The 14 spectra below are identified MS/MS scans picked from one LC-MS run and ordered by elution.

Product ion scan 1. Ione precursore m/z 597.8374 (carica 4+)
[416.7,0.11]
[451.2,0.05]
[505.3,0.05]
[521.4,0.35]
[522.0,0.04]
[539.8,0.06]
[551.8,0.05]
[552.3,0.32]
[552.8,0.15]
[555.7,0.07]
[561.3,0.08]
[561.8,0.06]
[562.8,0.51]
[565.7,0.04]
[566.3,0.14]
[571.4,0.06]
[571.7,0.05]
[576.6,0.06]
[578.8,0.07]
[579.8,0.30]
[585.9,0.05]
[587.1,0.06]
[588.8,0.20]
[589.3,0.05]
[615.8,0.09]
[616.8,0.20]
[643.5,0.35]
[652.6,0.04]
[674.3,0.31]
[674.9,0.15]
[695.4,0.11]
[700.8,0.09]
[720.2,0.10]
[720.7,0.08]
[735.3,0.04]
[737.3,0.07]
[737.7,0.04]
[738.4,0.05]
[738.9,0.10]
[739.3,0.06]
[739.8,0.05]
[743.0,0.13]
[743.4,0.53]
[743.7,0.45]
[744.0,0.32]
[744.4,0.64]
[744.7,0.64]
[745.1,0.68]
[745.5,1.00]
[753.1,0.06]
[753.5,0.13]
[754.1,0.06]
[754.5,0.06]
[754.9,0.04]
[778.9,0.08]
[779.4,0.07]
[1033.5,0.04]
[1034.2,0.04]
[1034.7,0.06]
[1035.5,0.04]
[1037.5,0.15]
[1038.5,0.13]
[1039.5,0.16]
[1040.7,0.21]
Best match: [TMTpro]-NRQEGVDEDTGK[TMTpro]K[TMTpro]
Confidence in the match: confident
Fragment assignments: y1+ at 451.2 | y4++ at 521.4 | y6++ at 643.5 | y7++ at 700.8 | y9++ at 778.9 | y10+++ at 562.8 | b4++ at 416.7 | b7++ at 552.3 | b8++ at 616.8 | b9++ at 674.3 | b11++ at 753.5 | b11-H2O++ at 744.4

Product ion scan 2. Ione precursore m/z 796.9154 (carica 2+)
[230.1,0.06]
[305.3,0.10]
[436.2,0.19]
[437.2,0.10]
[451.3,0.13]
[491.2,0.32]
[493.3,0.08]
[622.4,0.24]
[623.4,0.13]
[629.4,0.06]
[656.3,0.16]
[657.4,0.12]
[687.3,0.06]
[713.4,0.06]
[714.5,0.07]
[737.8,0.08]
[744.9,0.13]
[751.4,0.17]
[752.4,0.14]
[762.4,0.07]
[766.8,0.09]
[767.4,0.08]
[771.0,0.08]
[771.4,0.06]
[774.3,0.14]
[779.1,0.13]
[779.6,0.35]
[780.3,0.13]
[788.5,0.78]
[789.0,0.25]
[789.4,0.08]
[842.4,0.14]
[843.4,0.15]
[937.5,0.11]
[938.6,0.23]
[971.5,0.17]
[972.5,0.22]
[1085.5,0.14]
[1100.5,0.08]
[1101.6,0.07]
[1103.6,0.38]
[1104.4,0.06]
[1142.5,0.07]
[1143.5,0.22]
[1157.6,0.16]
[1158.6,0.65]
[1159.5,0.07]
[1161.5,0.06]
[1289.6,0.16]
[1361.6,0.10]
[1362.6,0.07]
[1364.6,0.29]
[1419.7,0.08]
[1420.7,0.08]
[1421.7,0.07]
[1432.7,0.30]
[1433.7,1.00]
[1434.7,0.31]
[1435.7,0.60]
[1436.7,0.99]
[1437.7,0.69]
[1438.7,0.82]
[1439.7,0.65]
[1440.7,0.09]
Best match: [TMTpro]-MGYGEEGNK[TMTpro]
Confidence in the match: probable
Fragment assignments: y1+ at 451.3 | y3+ at 622.4 | y4+ at 751.4 | y6+ at 937.5 | y7+ at 1100.5 | y8+ at 1157.6 | b1+ at 436.2 | b2+ at 493.3 | b3+ at 656.3 | b4+ at 713.4 | b5+ at 842.4 | b6+ at 971.5 | b8+ at 1142.5 | y7+ isotope at 1101.6

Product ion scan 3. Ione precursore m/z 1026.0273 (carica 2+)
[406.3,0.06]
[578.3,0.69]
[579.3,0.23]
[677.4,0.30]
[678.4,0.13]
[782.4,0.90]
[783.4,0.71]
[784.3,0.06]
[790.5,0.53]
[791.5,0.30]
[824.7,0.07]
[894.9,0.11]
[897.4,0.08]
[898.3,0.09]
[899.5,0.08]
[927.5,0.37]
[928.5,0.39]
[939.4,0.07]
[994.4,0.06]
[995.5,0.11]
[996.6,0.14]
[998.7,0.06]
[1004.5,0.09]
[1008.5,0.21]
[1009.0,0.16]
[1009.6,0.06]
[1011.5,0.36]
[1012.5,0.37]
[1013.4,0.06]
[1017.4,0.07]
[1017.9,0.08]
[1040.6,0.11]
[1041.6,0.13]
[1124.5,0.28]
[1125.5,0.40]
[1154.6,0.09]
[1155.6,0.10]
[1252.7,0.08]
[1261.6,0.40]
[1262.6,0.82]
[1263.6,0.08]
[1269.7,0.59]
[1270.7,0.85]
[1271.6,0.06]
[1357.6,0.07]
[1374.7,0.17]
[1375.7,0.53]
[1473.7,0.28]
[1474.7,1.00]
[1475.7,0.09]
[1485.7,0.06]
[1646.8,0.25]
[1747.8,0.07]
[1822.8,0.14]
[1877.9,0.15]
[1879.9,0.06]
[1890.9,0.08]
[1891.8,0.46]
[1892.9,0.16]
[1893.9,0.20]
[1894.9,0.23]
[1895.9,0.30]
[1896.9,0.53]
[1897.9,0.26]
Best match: [TMTpro]-TGDVLHINDSQYSAAR
Confidence in the match: confident
Fragment assignments: y7+ at 782.4 | y8+ at 897.4 | y9+ at 1011.5 | y10+ at 1124.5 | y11+ at 1261.6 | y12+ at 1374.7 | y13+ at 1473.7 | b1+ at 406.3 | b3+ at 578.3 | b4+ at 677.4 | b5+ at 790.5 | b6+ at 927.5 | b7+ at 1040.6 | b8+ at 1154.6 | b9+ at 1269.7 | b12++ at 824.7 | y9-NH3+ at 994.4 | y12-NH3+ at 1357.6 | b9-NH3+ at 1252.7 | b3+ isotope at 579.3 | b4+ isotope at 678.4 | b5+ isotope at 791.5

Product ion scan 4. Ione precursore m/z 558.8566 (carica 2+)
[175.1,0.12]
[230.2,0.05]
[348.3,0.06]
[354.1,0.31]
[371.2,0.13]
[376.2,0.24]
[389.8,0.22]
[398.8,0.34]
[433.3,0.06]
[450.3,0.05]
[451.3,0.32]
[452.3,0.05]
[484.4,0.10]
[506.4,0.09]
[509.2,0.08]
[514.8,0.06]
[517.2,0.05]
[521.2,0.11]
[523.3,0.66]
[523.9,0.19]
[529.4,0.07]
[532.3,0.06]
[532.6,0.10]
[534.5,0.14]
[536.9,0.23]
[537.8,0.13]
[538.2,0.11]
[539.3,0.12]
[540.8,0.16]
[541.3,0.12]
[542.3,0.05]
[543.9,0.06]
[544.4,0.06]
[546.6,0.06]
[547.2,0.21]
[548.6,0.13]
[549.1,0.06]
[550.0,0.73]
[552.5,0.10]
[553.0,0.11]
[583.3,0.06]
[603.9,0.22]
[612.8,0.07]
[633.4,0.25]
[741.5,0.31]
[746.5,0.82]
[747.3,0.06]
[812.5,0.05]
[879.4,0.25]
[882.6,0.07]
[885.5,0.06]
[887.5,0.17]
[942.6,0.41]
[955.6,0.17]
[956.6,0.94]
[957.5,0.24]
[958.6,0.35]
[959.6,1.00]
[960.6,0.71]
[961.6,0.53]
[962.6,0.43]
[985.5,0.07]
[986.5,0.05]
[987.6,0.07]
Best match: [TMTpro]-AGTVLPVR
Confidence in the match: confident
Fragment assignments: y1+ at 175.1 | y4+ at 484.4 | y5+ at 583.3 | y7+ at 741.5 | b1+ at 376.2 | b2+ at 433.3 | b3+ at 534.5 | b4+ at 633.4 | b5+ at 746.5 | b7+ at 942.6 | a1+ at 348.3 | a3+ at 506.4 | y3+ or y7++ at 371.2 | precursor-H2O++ at 550.0 | b5+ isotope at 747.3

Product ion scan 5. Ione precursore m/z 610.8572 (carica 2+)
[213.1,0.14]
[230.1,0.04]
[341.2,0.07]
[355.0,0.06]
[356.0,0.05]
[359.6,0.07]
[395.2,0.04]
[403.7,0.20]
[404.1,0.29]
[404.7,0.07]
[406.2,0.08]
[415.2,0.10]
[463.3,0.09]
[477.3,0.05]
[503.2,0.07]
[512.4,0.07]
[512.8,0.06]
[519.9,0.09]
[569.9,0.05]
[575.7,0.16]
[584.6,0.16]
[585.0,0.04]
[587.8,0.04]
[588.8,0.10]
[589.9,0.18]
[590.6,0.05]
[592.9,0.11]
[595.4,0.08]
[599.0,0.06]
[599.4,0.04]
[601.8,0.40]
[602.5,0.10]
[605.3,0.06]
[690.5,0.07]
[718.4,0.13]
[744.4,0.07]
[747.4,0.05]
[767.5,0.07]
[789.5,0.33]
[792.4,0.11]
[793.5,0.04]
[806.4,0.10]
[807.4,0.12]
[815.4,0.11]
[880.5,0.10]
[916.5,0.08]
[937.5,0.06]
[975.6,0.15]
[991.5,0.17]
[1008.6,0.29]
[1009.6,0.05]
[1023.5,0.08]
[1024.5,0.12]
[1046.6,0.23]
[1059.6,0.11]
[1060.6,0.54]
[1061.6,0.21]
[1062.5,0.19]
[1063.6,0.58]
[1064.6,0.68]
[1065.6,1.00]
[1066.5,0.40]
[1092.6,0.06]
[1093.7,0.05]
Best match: [TMTpro]-TAQIAWAR
Confidence in the match: confident
Fragment assignments: y4+ at 503.2 | y6+ at 744.4 | y7+ at 815.4 | b1+ at 406.2 | b2+ at 477.3 | b3+ at 605.3 | b4+ at 718.4 | b5+ at 789.5 | b6+ at 975.6 | b7+ at 1046.6 | y3-NH3+ at 415.2 | y5-NH3+ at 599.4 | a4+ at 690.5 | precursor-H2O++ at 601.8

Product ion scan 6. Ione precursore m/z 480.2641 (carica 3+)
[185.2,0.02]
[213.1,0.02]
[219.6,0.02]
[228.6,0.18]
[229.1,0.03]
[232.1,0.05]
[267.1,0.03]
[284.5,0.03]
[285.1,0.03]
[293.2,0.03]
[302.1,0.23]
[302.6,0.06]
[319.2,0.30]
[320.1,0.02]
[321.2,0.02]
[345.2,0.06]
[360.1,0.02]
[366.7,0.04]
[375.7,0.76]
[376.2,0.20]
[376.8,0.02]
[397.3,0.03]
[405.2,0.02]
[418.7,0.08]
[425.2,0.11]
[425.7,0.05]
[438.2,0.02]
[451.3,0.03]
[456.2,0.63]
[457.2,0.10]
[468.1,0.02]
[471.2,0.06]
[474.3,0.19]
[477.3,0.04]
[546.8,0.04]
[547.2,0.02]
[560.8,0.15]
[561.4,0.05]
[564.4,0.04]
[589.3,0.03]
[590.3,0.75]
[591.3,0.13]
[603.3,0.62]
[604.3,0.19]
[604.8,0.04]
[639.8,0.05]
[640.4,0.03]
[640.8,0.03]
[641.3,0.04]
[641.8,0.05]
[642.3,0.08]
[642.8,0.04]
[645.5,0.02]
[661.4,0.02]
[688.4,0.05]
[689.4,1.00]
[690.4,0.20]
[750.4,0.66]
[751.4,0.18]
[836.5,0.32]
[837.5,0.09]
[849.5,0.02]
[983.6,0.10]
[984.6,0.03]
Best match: [TMTpro]-GDLVFFHSGR
Confidence in the match: confident
Fragment assignments: y2+ at 232.1 | y3+ at 319.2 | y4+ at 456.2 | y4++ at 228.6 | y5+ at 603.3 | y6+ at 750.4 | y6++ at 375.7 | y7+ at 849.5 | y7++ at 425.2 | b2+ at 477.3 | b3+ at 590.3 | b4+ at 689.4 | b5+ at 836.5 | b5++ at 418.7 | b6+ at 983.6 | b7++ at 560.8 | y4-H2O+ at 438.2 | a4+ at 661.4 | y5++ or y3-NH3+ at 302.1 | precursor-H2O+++ at 474.3 | y4+ isotope at 457.2 | b3+ isotope at 591.3 | b4+ isotope at 690.4 | y6+ isotope at 751.4 | b5+ isotope at 837.5 | b6+ isotope at 984.6

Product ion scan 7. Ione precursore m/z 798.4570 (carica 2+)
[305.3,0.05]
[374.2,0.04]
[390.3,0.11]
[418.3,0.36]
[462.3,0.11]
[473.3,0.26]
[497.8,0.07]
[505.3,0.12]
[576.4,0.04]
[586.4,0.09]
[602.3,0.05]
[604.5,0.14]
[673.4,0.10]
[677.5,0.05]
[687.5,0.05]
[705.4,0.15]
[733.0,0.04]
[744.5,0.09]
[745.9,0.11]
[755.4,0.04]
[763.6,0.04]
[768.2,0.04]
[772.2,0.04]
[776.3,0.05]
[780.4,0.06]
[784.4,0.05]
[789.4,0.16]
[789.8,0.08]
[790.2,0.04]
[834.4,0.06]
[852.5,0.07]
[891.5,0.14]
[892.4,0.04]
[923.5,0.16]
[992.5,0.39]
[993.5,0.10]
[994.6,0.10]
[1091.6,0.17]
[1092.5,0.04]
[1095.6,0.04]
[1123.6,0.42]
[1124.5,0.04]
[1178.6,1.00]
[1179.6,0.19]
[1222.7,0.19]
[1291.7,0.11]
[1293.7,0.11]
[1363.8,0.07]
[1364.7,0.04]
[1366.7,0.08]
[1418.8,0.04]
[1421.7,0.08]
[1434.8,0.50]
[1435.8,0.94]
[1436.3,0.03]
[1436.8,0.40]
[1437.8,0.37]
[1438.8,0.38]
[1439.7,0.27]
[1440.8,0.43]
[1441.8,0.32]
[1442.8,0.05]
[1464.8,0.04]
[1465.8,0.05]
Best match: [TMTpro]-LSVTFAAEVAQR
Confidence in the match: confident
Fragment assignments: y3+ at 374.2 | y4+ at 473.3 | y5+ at 602.3 | y6+ at 673.4 | y7+ at 744.5 | y8+ at 891.5 | y9+ at 992.5 | y10+ at 1091.6 | y11+ at 1178.6 | b1+ at 418.3 | b2+ at 505.3 | b3+ at 604.5 | b4+ at 705.4 | b5+ at 852.5 | b6+ at 923.5 | b7+ at 994.6 | b8+ at 1123.6 | b9+ at 1222.7 | b10+ at 1293.7 | b11+ at 1421.7 | b3-H2O+ at 586.4 | b4-H2O+ at 687.5 | b5-H2O+ at 834.4 | a1+ at 390.3 | a3+ at 576.4 | a4+ at 677.5 | a8+ at 1095.6 | precursor-H2O++ at 789.4 | y8+ isotope at 892.4 | y9+ isotope at 993.5 | y10+ isotope at 1092.5 | b8+ isotope at 1124.5 | y11+ isotope at 1179.6

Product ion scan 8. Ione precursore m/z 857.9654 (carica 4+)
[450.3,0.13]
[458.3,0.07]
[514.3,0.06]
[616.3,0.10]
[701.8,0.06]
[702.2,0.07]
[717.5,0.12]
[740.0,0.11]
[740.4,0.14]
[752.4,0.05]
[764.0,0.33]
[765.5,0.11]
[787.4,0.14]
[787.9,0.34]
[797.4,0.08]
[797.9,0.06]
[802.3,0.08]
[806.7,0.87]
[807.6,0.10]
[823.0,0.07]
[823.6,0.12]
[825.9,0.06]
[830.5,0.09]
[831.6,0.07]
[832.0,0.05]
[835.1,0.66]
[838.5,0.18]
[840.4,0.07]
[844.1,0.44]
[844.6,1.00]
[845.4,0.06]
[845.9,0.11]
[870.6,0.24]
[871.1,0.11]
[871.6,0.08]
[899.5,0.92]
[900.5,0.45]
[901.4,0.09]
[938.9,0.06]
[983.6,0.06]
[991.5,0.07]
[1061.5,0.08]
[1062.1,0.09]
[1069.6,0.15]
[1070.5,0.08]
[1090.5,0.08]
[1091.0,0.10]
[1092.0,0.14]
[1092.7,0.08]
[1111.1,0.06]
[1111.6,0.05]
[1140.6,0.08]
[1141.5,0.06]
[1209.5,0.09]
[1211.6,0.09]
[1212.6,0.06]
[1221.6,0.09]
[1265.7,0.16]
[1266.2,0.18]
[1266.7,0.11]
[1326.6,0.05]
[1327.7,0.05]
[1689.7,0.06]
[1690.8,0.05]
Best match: [TMTpro]-LELGLGTGYVK[TMTpro]PEHDAAGLPWGTPGER
Confidence in the match: confident
Fragment assignments: y4+ at 458.3 | y6+ at 616.3 | y7+ at 802.3 | y8+ at 899.5 | y8++ at 450.3 | y10+ at 1069.6 | y11+ at 1140.6 | y12+ at 1211.6 | y13+ at 1326.6 | y15++ at 797.4 | y16+ at 1689.7 | y16++ at 845.9 | y17++ at 1061.5 | y18++ at 1111.1 | b4+ at 717.5 | b5+ at 830.5 | b13++ at 983.6 | b15+++ at 740.4 | b16+++ at 764.0 | b18++ at 1209.5 | b18+++ at 806.7 | b19++ at 1265.7 | b19+++ at 844.6 | b23+++ at 991.5 | b17+++ or y15-H2O++ at 787.9 | y8+ isotope at 900.5 | y10+ isotope at 1070.5 | y11+ isotope at 1141.5 | y12+ isotope at 1212.6 | y13+ isotope at 1327.7 | y16+ isotope at 1690.8

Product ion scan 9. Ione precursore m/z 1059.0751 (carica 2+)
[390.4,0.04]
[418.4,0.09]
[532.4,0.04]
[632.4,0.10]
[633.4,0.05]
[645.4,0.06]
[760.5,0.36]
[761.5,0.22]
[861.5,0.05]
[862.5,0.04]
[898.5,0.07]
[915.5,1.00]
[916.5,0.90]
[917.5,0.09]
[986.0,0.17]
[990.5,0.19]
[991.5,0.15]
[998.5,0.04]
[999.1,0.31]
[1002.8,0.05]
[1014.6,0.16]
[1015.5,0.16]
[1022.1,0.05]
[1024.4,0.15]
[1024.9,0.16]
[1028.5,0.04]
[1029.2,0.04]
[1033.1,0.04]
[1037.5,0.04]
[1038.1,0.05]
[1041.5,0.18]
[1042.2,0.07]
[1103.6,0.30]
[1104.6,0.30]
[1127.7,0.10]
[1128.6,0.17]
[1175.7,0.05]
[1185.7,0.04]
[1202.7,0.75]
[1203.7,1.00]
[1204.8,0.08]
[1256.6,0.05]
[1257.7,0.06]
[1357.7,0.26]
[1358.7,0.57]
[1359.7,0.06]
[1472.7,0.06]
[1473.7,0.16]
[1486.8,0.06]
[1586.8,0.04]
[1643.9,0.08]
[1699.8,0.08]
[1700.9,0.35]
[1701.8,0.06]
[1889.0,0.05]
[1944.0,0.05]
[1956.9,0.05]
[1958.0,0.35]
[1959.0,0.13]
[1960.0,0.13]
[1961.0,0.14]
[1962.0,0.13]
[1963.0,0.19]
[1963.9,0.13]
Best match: [TMTpro]-LGGLDTELVPGELSAGER
Confidence in the match: confident
Fragment assignments: y6+ at 632.4 | y9+ at 915.5 | y10+ at 1014.6 | y11+ at 1127.7 | y12+ at 1256.6 | y13+ at 1357.7 | y14+ at 1472.7 | y17+ at 1699.8 | b1+ at 418.4 | b3+ at 532.4 | b4+ at 645.4 | b5+ at 760.5 | b6+ at 861.5 | b7+ at 990.5 | b8+ at 1103.6 | b9+ at 1202.7 | y9-NH3+ at 898.5 | b9-NH3+ at 1185.7 | a1+ at 390.4 | y6+ isotope at 633.4 | b7+ isotope at 991.5

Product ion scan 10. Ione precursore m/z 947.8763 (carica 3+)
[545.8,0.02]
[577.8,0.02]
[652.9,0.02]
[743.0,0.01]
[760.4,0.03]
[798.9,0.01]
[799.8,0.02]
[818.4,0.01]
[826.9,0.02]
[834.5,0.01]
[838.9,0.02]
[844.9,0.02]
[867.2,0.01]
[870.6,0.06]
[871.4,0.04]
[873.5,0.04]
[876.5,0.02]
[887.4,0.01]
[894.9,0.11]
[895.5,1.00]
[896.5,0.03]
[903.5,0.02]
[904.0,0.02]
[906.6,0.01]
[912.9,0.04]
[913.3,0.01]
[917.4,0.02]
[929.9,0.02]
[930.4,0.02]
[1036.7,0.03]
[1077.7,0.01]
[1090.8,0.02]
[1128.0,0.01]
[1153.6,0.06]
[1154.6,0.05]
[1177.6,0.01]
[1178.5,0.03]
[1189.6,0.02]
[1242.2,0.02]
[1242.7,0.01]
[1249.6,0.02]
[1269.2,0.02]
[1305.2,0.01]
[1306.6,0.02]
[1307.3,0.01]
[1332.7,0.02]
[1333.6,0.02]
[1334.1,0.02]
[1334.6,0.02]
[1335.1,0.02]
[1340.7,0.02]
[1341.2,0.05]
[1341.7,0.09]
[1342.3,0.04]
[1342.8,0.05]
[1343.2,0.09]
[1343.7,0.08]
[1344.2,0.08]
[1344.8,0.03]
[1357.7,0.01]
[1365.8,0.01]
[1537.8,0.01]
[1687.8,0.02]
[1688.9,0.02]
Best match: [TMTpro]-K[TMTpro]ALDEAEGDVDK[TMTpro]AVEALR
Confidence in the match: probable
Fragment assignments: y7++ at 545.8 | y9++ at 652.9 | b4+ at 1036.7 | b15++ at 1242.2 | b17++ at 1334.6 | b9-H2O++ at 760.4 | y14-NH3++ or y14-H2O++ at 894.9

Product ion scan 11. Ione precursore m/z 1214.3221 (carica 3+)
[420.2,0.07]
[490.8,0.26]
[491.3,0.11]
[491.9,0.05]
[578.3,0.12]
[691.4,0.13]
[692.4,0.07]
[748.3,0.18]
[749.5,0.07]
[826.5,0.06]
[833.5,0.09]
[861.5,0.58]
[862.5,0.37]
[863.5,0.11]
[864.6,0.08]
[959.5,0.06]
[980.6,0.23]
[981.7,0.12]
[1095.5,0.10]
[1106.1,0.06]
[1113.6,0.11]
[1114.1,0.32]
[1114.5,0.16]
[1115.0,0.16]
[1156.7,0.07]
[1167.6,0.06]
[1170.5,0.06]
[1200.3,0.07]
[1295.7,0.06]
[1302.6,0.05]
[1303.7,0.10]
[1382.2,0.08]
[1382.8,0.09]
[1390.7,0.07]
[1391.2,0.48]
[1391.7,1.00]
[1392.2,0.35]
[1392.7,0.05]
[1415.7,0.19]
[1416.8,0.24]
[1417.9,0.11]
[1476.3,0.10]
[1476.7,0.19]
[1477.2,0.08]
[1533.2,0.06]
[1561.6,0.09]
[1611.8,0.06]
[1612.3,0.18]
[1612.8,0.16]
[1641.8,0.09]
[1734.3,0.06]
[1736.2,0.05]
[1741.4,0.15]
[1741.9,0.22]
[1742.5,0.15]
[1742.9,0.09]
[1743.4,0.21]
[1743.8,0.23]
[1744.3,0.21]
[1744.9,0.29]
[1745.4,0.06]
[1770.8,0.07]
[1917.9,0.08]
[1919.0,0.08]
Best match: [TMTpro]-DTGIGIPSEQLPVIFEAFQQADGTTNRK[TMTpro]
Confidence in the match: probable
Fragment assignments: y6+ at 980.6 | y6++ at 490.8 | y7+ at 1095.5 | y17++ at 1114.1 | y22++ at 1391.2 | y24++ at 1476.3 | b1+ at 420.2 | b3+ at 578.3 | b4+ at 691.4 | b5+ at 748.3 | b6+ at 861.5 | b10+ at 1302.6 | b11+ at 1415.7 | b9-H2O+ at 1156.7 | a6+ at 833.5 | b4+ isotope at 692.4 | b5+ isotope at 749.5 | b6+ isotope at 862.5 | y6+ isotope at 981.7

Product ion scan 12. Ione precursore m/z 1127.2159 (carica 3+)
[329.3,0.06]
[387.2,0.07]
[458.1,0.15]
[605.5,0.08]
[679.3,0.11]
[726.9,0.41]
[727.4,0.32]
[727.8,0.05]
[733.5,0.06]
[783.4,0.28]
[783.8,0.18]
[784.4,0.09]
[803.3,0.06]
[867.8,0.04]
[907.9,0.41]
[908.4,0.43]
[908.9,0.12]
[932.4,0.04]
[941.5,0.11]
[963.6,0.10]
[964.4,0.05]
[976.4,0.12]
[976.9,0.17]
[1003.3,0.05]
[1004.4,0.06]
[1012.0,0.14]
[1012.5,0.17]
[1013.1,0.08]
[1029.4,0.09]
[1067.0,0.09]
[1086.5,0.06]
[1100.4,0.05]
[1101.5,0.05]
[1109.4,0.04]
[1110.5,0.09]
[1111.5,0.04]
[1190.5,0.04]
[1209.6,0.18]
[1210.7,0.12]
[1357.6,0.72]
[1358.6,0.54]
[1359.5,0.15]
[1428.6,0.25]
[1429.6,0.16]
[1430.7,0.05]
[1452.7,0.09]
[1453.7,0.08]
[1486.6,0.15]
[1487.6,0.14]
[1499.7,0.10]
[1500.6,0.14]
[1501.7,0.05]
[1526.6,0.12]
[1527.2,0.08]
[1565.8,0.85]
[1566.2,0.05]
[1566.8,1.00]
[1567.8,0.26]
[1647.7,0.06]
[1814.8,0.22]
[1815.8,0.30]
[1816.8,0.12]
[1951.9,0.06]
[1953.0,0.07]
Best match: [TMTpro]-WIETEFVNEIPAFAAPAADAETDEEPGR
Confidence in the match: confident
Fragment assignments: y3+ at 329.3 | y4+ at 458.1 | y7+ at 803.3 | y8+ at 932.4 | y9+ at 1003.3 | y13+ at 1357.6 | y13++ at 679.3 | y14+ at 1428.6 | y15+ at 1499.7 | y18+ at 1814.8 | y18++ at 908.4 | y20++ at 1029.4 | b3+ at 733.5 | b5+ at 963.6 | b6+ at 1110.5 | b7+ at 1209.6 | b7++ at 605.5 | b9+ at 1452.7 | b9++ at 726.9 | b10+ at 1565.8 | b10++ at 783.4 | b14+ at 1951.9 | b14++ at 976.9 | b15++ at 1012.5 | b25++ at 1526.6 | y10-H2O+ at 1100.4 | y10-NH3+ at 1101.5 | b6+ isotope at 1111.5 | b7+ isotope at 1210.7 | y13+ isotope at 1358.6 | y14+ isotope at 1429.6 | b9+ isotope at 1453.7 | y18+ isotope at 1815.8 | b14+ isotope at 1953.0

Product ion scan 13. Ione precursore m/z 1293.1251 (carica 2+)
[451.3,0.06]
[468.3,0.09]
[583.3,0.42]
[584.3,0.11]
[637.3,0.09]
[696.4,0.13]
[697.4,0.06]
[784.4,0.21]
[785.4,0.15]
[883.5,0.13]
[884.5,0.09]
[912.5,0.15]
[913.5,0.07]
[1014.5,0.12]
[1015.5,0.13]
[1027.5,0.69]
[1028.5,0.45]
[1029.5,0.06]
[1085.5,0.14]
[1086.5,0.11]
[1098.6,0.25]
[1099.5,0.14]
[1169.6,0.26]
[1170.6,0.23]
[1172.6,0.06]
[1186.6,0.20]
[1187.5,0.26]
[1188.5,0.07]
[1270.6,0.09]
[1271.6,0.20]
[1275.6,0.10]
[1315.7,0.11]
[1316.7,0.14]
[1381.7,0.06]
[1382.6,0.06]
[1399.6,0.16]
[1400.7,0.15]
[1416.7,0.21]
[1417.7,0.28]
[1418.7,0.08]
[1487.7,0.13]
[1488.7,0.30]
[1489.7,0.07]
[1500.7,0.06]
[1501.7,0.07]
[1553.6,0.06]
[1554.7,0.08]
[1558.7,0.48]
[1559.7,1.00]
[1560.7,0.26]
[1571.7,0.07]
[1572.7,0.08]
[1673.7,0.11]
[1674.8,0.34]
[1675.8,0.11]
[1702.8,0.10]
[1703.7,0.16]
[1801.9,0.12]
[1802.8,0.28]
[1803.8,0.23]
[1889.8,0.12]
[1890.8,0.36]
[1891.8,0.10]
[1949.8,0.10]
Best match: [TMTpro]-YDLSEDAATETAMVFGELYR
Confidence in the match: confident
Fragment assignments: y3+ at 451.3 | y5+ at 637.3 | y6+ at 784.4 | y7+ at 883.5 | y8+ at 1014.5 | y9+ at 1085.5 | y10+ at 1186.6 | y11+ at 1315.7 | y12+ at 1416.7 | y13+ at 1487.7 | y14+ at 1558.7 | y15+ at 1673.7 | y16+ at 1802.8 | y17+ at 1889.8 | b1+ at 468.3 | b2+ at 583.3 | b3+ at 696.4 | b5+ at 912.5 | b6+ at 1027.5 | b7+ at 1098.6 | b8+ at 1169.6 | b9+ at 1270.6 | b10+ at 1399.6 | b11+ at 1500.7 | b12+ at 1571.7 | b13+ at 1702.8 | b14+ at 1801.9 | b10-H2O+ at 1381.7 | b12-H2O+ at 1553.6 | a13+ at 1674.8 | b2+ isotope at 584.3 | b3+ isotope at 697.4 | b5+ isotope at 913.5 | b6+ isotope at 1028.5 | y9+ isotope at 1086.5 | b7+ isotope at 1099.5 | b8+ isotope at 1170.6 | b10-H2O+ isotope at 1382.6 | b10+ isotope at 1400.7 | b11+ isotope at 1501.7 | b12+ isotope at 1572.7 | y16+ isotope at 1803.8

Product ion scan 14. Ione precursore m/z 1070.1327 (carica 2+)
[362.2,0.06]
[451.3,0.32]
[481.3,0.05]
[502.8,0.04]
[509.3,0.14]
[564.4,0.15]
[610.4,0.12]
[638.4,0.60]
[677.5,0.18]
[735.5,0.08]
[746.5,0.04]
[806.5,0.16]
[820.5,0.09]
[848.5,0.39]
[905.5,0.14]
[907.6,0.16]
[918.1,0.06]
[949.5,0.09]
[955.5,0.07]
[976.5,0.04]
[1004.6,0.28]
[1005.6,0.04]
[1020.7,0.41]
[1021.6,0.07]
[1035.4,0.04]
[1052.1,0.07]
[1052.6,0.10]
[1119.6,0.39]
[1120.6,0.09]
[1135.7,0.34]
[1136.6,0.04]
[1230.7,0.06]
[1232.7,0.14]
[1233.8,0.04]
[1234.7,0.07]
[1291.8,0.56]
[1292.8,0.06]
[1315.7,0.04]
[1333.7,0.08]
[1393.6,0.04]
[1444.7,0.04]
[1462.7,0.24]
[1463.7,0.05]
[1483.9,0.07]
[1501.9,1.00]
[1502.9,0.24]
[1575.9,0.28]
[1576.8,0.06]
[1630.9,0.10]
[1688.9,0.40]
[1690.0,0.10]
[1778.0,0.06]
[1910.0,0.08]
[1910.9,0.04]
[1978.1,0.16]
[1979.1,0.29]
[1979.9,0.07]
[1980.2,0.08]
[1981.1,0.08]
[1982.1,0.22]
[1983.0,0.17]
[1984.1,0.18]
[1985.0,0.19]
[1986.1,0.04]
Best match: [TMTpro]-GFEPIGVDLTELLK[TMTpro]
Confidence in the match: confident
Fragment assignments: y1+ at 451.3 | y2+ at 564.4 | y3+ at 677.5 | y4+ at 806.5 | y5+ at 907.6 | y6+ at 1020.7 | y7+ at 1135.7 | y8+ at 1234.7 | y9+ at 1291.8 | y11+ at 1501.9 | y12+ at 1630.9 | y13+ at 1778.0 | b1+ at 362.2 | b2+ at 509.3 | b3+ at 638.4 | b4+ at 735.5 | b5+ at 848.5 | b6+ at 905.5 | b7+ at 1004.6 | b8+ at 1119.6 | b9+ at 1232.7 | b10+ at 1333.7 | b11+ at 1462.7 | b12+ at 1575.9 | b13+ at 1688.9 | y11-H2O+ at 1483.9 | b10-H2O+ at 1315.7 | b11-H2O+ at 1444.7 | a2+ at 481.3 | a3+ at 610.4 | a5+ at 820.5 | a7+ at 976.5 | b7+ isotope at 1005.6 | y6+ isotope at 1021.6 | b8+ isotope at 1120.6 | y7+ isotope at 1136.6 | b9+ isotope at 1233.8 | y9+ isotope at 1292.8 | b11+ isotope at 1463.7 | y11+ isotope at 1502.9 | b12+ isotope at 1576.8 | b13+ isotope at 1690.0

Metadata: Derived from Streptomyces formicae. Experimental condition: material: whole-cell biomass; medium: SFM agar; time: 5 days growth. The enzyme used for digestion was trypsin. The instrument in this experiment was Orbitrap Eclipse; ions were fragmented by CID. Fragment masses are of low resolution, good to about 0.5 m/z.